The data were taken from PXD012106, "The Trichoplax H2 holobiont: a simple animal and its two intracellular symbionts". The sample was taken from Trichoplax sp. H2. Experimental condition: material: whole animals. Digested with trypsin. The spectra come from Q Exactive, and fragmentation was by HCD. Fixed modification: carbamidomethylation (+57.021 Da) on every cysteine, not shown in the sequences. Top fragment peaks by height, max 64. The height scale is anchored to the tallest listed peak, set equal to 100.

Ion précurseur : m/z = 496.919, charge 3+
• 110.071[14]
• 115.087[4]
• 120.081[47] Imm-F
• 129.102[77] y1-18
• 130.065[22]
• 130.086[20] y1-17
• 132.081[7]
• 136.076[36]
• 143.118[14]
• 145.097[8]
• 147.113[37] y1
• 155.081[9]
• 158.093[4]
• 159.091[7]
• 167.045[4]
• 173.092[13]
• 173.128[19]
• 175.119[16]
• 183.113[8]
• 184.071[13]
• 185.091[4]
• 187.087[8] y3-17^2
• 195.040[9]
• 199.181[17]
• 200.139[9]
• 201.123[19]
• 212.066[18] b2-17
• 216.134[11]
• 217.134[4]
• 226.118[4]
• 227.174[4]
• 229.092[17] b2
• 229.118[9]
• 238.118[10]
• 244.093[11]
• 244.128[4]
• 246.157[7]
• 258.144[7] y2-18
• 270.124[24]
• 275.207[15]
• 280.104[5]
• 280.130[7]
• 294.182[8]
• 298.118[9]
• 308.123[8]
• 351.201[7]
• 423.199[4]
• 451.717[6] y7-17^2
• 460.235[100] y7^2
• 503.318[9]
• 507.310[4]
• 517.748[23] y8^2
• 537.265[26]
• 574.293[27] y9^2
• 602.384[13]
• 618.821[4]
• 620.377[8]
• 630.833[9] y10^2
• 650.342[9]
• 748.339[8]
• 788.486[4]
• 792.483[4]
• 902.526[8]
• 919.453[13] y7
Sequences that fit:
1. NNLLDPFRENEK (0.90)
Modified residues: none
Formula: C64H101N19O22
Calculated monoisotopic mass: 1487.7369 Da
Matched intensity: 45%
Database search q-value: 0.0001
Source protein: JmjC domain-containing protein (TRIADDRAFT_52143, B3RLW2)